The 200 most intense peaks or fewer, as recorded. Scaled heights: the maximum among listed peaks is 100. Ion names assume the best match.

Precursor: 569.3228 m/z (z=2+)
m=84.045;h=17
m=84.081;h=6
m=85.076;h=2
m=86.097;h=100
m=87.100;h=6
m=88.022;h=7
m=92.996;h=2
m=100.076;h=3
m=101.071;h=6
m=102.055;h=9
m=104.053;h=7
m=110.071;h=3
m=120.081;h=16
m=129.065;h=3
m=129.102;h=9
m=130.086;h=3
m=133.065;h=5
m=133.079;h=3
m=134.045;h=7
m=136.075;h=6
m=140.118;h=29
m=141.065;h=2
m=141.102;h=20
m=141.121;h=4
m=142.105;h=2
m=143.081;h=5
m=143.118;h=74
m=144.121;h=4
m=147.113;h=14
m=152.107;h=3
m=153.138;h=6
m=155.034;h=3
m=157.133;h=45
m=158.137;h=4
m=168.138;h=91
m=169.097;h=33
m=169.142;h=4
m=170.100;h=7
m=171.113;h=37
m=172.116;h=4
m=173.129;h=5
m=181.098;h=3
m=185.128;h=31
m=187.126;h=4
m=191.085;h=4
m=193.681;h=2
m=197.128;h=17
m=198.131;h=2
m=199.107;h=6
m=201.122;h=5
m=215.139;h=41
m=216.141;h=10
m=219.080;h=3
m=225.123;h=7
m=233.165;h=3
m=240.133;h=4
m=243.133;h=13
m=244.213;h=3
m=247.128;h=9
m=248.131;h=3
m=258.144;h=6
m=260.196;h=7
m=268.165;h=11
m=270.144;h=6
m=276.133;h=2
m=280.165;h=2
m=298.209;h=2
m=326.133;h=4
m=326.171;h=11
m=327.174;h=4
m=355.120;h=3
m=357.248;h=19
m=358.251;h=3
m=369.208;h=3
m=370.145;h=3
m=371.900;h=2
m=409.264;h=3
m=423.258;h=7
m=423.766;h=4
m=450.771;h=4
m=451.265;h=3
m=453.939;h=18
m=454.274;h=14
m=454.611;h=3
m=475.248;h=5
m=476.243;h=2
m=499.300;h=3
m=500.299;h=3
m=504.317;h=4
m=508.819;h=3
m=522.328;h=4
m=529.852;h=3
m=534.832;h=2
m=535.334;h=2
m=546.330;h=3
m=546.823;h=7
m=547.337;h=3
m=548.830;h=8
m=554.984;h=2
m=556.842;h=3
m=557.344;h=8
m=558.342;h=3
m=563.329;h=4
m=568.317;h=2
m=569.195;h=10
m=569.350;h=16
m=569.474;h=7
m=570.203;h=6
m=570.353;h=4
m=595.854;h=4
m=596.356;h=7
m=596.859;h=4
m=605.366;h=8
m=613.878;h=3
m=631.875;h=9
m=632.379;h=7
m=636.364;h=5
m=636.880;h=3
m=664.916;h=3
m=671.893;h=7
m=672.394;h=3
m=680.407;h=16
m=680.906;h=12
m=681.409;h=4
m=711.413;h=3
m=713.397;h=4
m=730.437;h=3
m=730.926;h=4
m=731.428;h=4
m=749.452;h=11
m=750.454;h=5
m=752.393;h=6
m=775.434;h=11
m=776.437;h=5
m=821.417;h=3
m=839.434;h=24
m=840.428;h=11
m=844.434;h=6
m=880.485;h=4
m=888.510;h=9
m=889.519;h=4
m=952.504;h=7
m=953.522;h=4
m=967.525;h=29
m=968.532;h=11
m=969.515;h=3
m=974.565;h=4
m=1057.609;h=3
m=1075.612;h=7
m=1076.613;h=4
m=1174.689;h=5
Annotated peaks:
ion	m/z
imm K-NH3	84.081
imm L/I	86.097
imm L/I M+1	87.100
imm M	104.053
y1-H2O	129.102
y1-NH3	130.086
imm Y	136.075
a2	143.118
a2 M+1	144.121
y1	147.113
b2	171.113
b2 M+1	172.116
b3-H2O	240.133
b3	258.144
y2	260.196
y3	423.258
y4-H2O	504.317
y4	522.328
y5	636.364
y6	749.452
y6 M+1	750.454
y7	880.485
y8	967.525
y8 M+1	968.532
Best candidate: AVSMLNVYLK
Assignment confidence: confident
Alternative assignments: -
Mods: none
Intensity explained: 28%
Backbone bonds with an ion: 8 of 9
Source protein: Cytochrome c oxidase subunit 6A1, mitochondrial (COX6A1, P12074)
Location: 51-60
Observed mass: 1136.631 Da
Residues the ladder does not order: A1-V2

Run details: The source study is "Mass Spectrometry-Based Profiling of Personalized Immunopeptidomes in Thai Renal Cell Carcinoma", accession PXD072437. The analysed material came from Homo sapiens. Experimental condition: material: kidney tumour tissue; clinical group: renal cell carcinoma; extract: HLA class I immunopeptides (W6/32 immunoprecipitation); fraction: 6. Protease digestion: not performed. Acquired on Q Exactive HF.